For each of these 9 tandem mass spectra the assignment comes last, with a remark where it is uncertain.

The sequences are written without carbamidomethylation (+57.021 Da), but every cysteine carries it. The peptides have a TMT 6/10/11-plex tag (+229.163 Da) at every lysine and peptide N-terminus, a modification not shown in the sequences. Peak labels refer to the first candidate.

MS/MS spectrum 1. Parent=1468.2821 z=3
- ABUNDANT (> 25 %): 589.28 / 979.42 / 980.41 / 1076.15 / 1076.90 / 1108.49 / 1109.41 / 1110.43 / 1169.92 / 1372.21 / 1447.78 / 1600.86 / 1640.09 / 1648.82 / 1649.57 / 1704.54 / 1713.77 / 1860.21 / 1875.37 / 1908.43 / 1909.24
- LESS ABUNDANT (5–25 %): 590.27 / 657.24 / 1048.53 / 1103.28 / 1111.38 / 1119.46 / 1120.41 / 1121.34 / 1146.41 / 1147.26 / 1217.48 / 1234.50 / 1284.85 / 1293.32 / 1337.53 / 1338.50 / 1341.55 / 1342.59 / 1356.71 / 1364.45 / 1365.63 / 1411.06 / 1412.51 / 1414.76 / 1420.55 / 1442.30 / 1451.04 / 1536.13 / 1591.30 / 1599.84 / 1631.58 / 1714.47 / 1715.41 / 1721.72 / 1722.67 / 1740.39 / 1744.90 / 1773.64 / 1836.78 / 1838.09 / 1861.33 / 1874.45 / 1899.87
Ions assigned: no assignments
Peptide: unidentified

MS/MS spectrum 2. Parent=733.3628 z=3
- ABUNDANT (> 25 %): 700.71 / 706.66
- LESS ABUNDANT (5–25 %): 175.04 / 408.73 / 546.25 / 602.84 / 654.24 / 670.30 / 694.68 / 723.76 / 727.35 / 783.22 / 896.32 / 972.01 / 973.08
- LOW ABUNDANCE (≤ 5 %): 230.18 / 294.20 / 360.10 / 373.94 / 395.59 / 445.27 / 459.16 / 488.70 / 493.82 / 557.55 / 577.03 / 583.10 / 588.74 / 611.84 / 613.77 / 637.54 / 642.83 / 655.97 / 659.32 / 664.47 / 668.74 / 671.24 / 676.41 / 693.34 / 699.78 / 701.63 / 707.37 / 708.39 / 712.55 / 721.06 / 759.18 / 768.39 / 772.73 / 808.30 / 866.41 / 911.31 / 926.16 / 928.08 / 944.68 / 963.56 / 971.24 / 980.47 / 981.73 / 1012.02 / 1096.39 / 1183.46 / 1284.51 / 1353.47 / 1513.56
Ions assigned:
m/z 175.04: y1
m/z 654.24: y5
m/z 783.22: y6
m/z 1096.39: y9
m/z 1183.46: y10
m/z 294.20: b1²⁺
m/z 772.73: b9²⁺
m/z 1353.47: y12-H3PO4
m/z 1513.56: y13-H3PO4
m/z 408.73: b3-H3PO4²⁺
m/z 459.16: b4-H3PO4²⁺
m/z 546.25: b6-H3PO4²⁺
m/z 602.84: b7-H3PO4²⁺
m/z 659.32: b8-H3PO4²⁺
m/z 723.76: b9-H3PO4²⁺
m/z 963.56: b13-H3PO4²⁺
m/z 700.71: p-H3PO4³⁺
Peptide: KCS(+79.97)TSSLLEACTFR (secure, 98%)
Formula: C84[13C]8H155N22[15N]2O31PS2
Precursor mass error: -0.6 ppm
Cleavages seen: 6 of 13
Taxon: Homo sapiens
Order not shown by the fragments: C2-T4, S6-L8, A10-F13

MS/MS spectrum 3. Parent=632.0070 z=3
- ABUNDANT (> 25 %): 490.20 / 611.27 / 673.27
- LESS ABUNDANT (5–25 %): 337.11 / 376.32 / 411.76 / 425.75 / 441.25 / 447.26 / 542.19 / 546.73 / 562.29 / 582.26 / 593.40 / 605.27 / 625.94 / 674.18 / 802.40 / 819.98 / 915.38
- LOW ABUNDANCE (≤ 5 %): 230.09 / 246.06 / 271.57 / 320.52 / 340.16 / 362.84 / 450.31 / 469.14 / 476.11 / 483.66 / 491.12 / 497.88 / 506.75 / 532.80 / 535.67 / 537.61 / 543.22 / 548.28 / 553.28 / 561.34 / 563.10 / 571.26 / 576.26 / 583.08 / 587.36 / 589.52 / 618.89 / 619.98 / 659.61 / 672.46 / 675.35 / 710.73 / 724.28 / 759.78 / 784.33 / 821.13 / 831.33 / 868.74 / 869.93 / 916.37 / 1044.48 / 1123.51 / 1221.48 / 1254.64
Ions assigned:
m/z 376.32: y1
m/z 447.26: y2
m/z 576.26: y3
m/z 673.27: y4
m/z 802.40: y5
m/z 915.38: y6
m/z 1044.48: y7
m/z 1254.64: y9
m/z 425.75: b5²⁺
m/z 490.20: b6²⁺
m/z 546.73: b7²⁺
m/z 1221.48: b8
m/z 611.27: b8²⁺
m/z 724.28: b10²⁺
m/z 784.33: y5-H2O
m/z 542.19: b3-H3PO4
m/z 271.57: b3-H3PO4²⁺
m/z 441.25: b6-H3PO4²⁺
m/z 497.88: b7-H3PO4²⁺
m/z 1123.51: b8-H3PO4
m/z 562.29: b8-H3PO4²⁺
m/z 625.94: p-H2O³⁺
m/z 543.22: b3-H3PO4 13C
m/z 674.18: y4 13C
m/z 916.37: y6 13C
Peptide: SRS(+79.97)PLELEPEAK (uncertain, 60%); else S(+79.97)RSPLELEPEAK (outside chance, 35%)
Taxon: Homo sapiens

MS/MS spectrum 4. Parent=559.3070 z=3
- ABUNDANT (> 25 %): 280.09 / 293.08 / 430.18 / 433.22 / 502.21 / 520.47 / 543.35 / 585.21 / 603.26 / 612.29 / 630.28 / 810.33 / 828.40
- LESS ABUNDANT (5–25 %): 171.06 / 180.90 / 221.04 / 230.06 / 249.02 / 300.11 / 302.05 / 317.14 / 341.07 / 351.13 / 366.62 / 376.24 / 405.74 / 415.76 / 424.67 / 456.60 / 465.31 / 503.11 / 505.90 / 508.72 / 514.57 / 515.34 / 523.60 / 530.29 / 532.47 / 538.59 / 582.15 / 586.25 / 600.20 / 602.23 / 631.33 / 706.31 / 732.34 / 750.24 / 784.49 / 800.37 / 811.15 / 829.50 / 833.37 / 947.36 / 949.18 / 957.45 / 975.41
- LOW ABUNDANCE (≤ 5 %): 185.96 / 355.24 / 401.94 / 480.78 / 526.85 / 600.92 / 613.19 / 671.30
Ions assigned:
m/z 376.24: y1
m/z 433.22: y2
m/z 600.20: y3
m/z 351.13: y4²⁺
m/z 424.67: y5²⁺
m/z 523.60: y7²⁺
m/z 317.14: b1
m/z 430.18: b2
m/z 543.35: b3
m/z 630.28: b4
m/z 828.40: b6
m/z 975.41: b7
m/z 502.21: y3-H3PO4
m/z 582.15: y3-H2O
m/z 603.26: y4-H3PO4
m/z 302.05: y4-H3PO4²⁺
m/z 415.76: y5-H2O²⁺
m/z 671.30: y10-H2O²⁺
m/z 612.29: b4-H2O
m/z 355.24: b5-H2O²⁺
m/z 405.74: b6-H2O²⁺
m/z 957.45: b7-H2O
m/z 515.34: a3 or y7-NH3²⁺
m/z 602.23: b10-H3PO4²⁺ or a4
m/z 503.11: y3-H3PO4 13C
m/z 631.33: b4 13C
m/z 829.50: b6 13C
Peptide: SLLSPTFTS(+79.97)GK (probable, 85%); else SLLSPTFT(+79.97)SGK (outside chance, 10%)
Formula: C67[13C]8H125N14[15N]2O24P
Precursor mass error: -0.5 ppm
Cleavages seen: 9 of 10
Order not shown by the fragments: P5-T6

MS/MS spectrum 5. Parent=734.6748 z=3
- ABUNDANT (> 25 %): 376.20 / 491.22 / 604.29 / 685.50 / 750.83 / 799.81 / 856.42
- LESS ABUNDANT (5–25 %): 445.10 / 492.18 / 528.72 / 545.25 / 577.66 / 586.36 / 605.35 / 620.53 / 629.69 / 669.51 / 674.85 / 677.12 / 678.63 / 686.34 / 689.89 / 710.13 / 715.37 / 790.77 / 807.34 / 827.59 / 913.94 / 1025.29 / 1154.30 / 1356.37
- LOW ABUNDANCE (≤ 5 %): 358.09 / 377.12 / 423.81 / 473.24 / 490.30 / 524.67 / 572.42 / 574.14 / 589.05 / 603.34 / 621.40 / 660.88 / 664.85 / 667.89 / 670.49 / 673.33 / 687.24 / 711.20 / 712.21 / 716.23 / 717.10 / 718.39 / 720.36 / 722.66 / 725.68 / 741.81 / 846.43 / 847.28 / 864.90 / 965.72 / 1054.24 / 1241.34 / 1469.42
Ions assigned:
m/z 376.20: y1
m/z 491.22: y2
m/z 604.29: y3
m/z 846.43: y5
m/z 423.81: y5²⁺
m/z 524.67: y7²⁺
m/z 545.25: b3
m/z 1025.29: b7
m/z 1154.30: b8
m/z 577.66: b8²⁺
m/z 1241.34: b9
m/z 1356.37: b10
m/z 678.63: b10²⁺
m/z 1469.42: b11
m/z 799.81: b12²⁺
m/z 856.42: b13²⁺
m/z 913.94: b14²⁺
m/z 473.24: y2-H2O
m/z 586.36: y3-H2O
m/z 715.37: y4-H2O
m/z 528.72: b8-H3PO4²⁺
m/z 629.69: b10-H3PO4²⁺
m/z 750.83: b12-H3PO4²⁺
m/z 790.77: b12-H2O²⁺
m/z 807.34: b13-H3PO4²⁺
m/z 847.28: b13-H2O²⁺
m/z 864.90: b14-H3PO4²⁺
m/z 377.12: y1 13C
m/z 492.18: y2 13C
m/z 605.35: y3 13C
m/z 716.23: y4-H2O 13C
Peptide: ADEPS(+79.97)SEESDLEIDK (uncertain, 50%); else ADEPSS(+79.97)EESDLEIDK (uncertain, 50%)

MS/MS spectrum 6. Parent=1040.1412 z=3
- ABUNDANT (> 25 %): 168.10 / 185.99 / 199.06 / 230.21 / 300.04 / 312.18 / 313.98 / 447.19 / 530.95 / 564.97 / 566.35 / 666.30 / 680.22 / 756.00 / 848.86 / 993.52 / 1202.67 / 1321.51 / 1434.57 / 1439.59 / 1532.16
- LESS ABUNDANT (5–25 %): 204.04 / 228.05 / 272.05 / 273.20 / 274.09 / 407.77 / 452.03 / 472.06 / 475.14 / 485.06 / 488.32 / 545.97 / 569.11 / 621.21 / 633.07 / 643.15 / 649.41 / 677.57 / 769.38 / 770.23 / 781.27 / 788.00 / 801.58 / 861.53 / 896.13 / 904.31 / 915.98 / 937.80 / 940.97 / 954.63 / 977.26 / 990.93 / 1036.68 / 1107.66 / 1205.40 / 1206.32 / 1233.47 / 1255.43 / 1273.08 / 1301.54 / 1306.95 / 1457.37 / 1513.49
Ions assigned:
m/z 272.05: y2
m/z 472.06: y4
m/z 569.11: y5
m/z 666.30: y6
m/z 896.13: y8
m/z 993.52: y9
m/z 1255.43: y11
m/z 1439.59: y13
m/z 564.97: b3
m/z 680.22: b4
m/z 1205.40: b8
m/z 1206.32: b9-H3PO4
m/z 1321.51: b10-H3PO4
m/z 1434.57: b11-H3PO4
m/z 940.97: b15-H3PO4²⁺
Peptide: TSFDQDS(+79.97)DVDIFPSDFPTEPPSLPR (probable, 95%)
Formula: C133[13C]4H202N30[15N]O50P
Precursor mass error: -1.3 ppm
Cleavages seen: 11 of 24
Taxon: Homo sapiens
Order not shown by the fragments: T1-F3, Q5-D8, V9-F12, P13-S14, D15-F16, T18-E19, S22-L23, P24-R25

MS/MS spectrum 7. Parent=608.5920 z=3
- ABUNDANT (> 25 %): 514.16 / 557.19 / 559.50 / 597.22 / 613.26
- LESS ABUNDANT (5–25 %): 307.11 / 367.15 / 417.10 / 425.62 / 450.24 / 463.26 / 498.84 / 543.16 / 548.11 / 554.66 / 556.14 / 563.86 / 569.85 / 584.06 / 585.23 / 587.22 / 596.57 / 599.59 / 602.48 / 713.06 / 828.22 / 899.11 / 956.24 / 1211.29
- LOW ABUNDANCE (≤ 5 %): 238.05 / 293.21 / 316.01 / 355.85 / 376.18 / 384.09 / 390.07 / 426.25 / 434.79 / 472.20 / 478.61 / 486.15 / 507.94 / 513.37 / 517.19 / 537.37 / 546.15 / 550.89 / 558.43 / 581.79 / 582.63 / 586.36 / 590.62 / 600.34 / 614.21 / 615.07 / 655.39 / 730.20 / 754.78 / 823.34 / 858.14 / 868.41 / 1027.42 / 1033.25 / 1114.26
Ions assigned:
m/z 316.01: y2
m/z 417.10: y3
m/z 546.15: y4
m/z 713.06: y5
m/z 828.22: y6
m/z 899.11: y7
m/z 450.24: y7²⁺
m/z 956.24: y8
m/z 478.61: y8²⁺
m/z 1114.26: y10
m/z 1211.29: y11
m/z 367.15: b1
m/z 613.26: b3
m/z 307.11: b3²⁺
m/z 868.41: b6
m/z 434.79: b6²⁺
m/z 463.26: b7²⁺
m/z 498.84: b8²⁺
m/z 556.14: b9²⁺
m/z 754.78: b12²⁺
m/z 823.34: b13²⁺
m/z 730.20: y6-H3PO4
m/z 858.14: y8-H3PO4
m/z 557.19: y11-H3PO4²⁺
m/z 597.22: y11-H2O²⁺
m/z 425.62: b6-H2O²⁺
m/z 590.62: b10-H3PO4²⁺
m/z 655.39: b11-H3PO4²⁺
m/z 486.15: a2
m/z 514.16: b2 or y9²⁺
m/z 602.48: p-H2O³⁺
m/z 614.21: b3 13C
Peptide: HFVPSAGADS(+79.97)ETHC (probable, 95%)
Formula: C71[13C]4H112N20[15N]O28PS
Precursor mass error: -0.4 ppm
Cleavages seen: 11 of 13
Taxon: Homo sapiens
Order not shown by the fragments: F2-V3, S5-A6

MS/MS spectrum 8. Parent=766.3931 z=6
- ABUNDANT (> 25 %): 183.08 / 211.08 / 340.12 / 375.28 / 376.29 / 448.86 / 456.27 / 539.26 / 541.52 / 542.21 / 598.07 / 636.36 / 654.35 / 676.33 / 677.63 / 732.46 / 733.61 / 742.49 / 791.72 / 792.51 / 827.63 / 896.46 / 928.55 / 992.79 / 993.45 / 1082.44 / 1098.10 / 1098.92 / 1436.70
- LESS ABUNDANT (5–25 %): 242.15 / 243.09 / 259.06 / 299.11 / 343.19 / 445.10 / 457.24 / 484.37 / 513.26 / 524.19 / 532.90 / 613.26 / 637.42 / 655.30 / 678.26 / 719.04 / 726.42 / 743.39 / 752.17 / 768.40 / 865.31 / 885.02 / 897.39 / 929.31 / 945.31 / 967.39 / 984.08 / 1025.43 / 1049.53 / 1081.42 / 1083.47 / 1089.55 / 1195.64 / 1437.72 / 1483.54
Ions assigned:
m/z 376.29: y1
m/z 539.26: y2
m/z 676.33: y3
m/z 967.39: y5
m/z 484.37: y5²⁺
m/z 1081.42: y6
m/z 1483.54: y9
m/z 742.49: y9²⁺
m/z 827.63: y11²⁺
m/z 885.02: y12²⁺
m/z 928.55: y13²⁺
m/z 1049.53: y15²⁺
m/z 1098.10: y16²⁺
m/z 343.19: b1
m/z 456.27: b2
m/z 654.35: b4
m/z 896.46: b6
m/z 448.86: b6²⁺
m/z 1025.43: b7
m/z 513.26: b7²⁺
m/z 1082.44: b8
m/z 1195.64: b9
m/z 1436.70: b11
m/z 719.04: b11²⁺
m/z 636.36: b4-H2O
m/z 457.24: b2 13C
m/z 637.42: b4-H2O 13C
m/z 655.30: b4 13C
m/z 897.39: b6 13C
m/z 1083.47: b8 13C
m/z 1437.72: b11 13C
Peptide: IIPTLEEGLQLPS(+79.97)PTATSQLPLESDAVECLNYQHYK (uncertain, 60%); else IIPTLEEGLQLPSPTATS(+79.97)QLPLESDAVECLNYQHYK (outside chance, 20%); else IIPTLEEGLQLPSPTAT(+79.97)SQLPLESDAVECLNYQHYK (outside chance, 10%); else IIPTLEEGLQLPSPT(+79.97)ATSQLPLESDAVECLNYQHYK (outside chance, 5%)
Taxon: Homo sapiens

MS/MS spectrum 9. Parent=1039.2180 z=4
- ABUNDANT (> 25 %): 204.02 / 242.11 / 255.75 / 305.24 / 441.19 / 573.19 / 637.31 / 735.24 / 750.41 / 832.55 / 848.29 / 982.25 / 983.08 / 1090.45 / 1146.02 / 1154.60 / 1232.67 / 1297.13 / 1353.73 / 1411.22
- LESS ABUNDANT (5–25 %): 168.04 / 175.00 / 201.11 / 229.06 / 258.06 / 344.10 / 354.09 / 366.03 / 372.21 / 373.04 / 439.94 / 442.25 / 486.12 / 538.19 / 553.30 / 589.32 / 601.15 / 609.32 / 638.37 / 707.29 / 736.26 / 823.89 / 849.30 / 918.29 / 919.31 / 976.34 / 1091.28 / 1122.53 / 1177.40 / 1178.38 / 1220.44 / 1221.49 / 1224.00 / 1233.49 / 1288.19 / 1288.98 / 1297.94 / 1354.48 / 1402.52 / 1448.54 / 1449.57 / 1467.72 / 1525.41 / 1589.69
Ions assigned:
m/z 175.00: y1
m/z 573.19: y4
m/z 918.29: y7
m/z 1177.40: y10
m/z 589.32: y10²⁺
m/z 832.55: y15²⁺
m/z 982.25: y18²⁺
m/z 1154.60: y21²⁺
m/z 1232.67: y23²⁺
m/z 1297.13: y24²⁺
m/z 1353.73: y25²⁺
m/z 1411.22: y26²⁺
m/z 1467.72: y27²⁺
m/z 1525.41: y28²⁺
m/z 1589.69: y29²⁺
m/z 372.21: b2
m/z 735.24: b5
m/z 848.29: b6
m/z 976.34: b7
m/z 553.30: b8²⁺
m/z 1220.44: b9
m/z 1448.54: b11
m/z 354.09: b2-H2O
m/z 441.19: b3-H3PO4
m/z 538.19: b4-H3PO4
m/z 637.31: b5-H3PO4
m/z 750.41: b6-H3PO4
m/z 1122.53: b9-H3PO4
m/z 344.10: a2
m/z 1090.45: y9 or y20²⁺
m/z 442.25: b3-H3PO4 13C
m/z 638.37: b5-H3PO4 13C
m/z 736.26: b5 13C
m/z 849.30: b6 13C
m/z 919.31: y7 13C
m/z 1178.38: y10 13C
m/z 1221.49: b9 13C
m/z 1449.57: b11 13C
Peptide: AAS(+79.97)PVLQEDIDIEGVQSEGQDNGAEDSGDTEDELRR (secure, 99%)
Formula: C162[13C]4H267N47[15N]O74P
Precursor mass error: -0.4 ppm
Cleavages seen: 17 of 35
Taxon: Homo sapiens
Order not shown by the fragments: A1-A2, S3-V5, G14-V15, Q16-E18, G19-D21, N22-D26, S27-D29, T30-D32, E33-R35

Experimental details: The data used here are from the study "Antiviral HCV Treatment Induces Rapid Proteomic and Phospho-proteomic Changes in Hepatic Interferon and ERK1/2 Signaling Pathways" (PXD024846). The sample was sourced from Homo sapiens. Instrument = Orbitrap Fusion. Fragment masses are of low resolution, good to about 0.5 m/z.